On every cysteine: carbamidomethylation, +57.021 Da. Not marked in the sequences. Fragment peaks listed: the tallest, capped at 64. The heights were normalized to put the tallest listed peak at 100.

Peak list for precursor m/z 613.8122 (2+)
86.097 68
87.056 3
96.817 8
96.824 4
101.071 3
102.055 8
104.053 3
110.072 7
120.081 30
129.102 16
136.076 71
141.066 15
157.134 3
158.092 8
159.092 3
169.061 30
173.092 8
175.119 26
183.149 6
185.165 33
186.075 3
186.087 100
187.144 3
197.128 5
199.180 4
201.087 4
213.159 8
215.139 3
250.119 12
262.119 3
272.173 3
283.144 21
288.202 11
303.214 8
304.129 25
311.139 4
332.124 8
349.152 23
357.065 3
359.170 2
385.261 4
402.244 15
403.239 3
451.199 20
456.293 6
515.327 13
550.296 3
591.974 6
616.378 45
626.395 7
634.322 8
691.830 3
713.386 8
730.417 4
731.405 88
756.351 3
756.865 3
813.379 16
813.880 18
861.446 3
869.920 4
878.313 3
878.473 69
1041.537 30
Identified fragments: 175.119 is y1 +R, 288.202 is y2 +L, 402.244 is y3 +N, 515.327 is y4 +L, 616.378 is y5 +T, 731.405 is y6 +N[+0.9840], 878.473 is y7 +F, 1041.537 is y8 +Y, 186.087 is b2 +AN, 349.152 is b3 +Y, 861.446 is y7-NH3, 169.061 is b2-NH3, 332.124 is b3-NH3, 158.092 is a2, 187.144 is internal-TL-CO, 197.128 is internal-TL-H2O, 215.139 is internal-TL, 283.144 is internal-YF-CO, 311.139 is internal-YF, 86.097 is imm. L/I, 87.056 is imm. N, 120.081 is imm. F, 136.076 is imm. Y
Candidates: {"ANYFN[+0.9840]TLNLR": "99%"}
PTMs: deamidation on N5 | Elemental formula: C55H83N15O17 | Precursor error: +0.6 ppm | Intensity explained: 69% | Bond coverage: 8 of 9 | Source protein: Ketol-acid reductoisomerase (NADP(+)) (ilvC, P58256) | Location: 2-11 | Observed mass: 1225.610 Da | Order not fixed by the main ion series: A1-N2

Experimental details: The specimen is from Escherichia coli. Experimental condition: strain: K-12; material: cell pellet; medium: M9 minimal medium with glucose. Proteins were subjected to digestion with trypsin. Acquisition: HCD on Q Exactive Plus.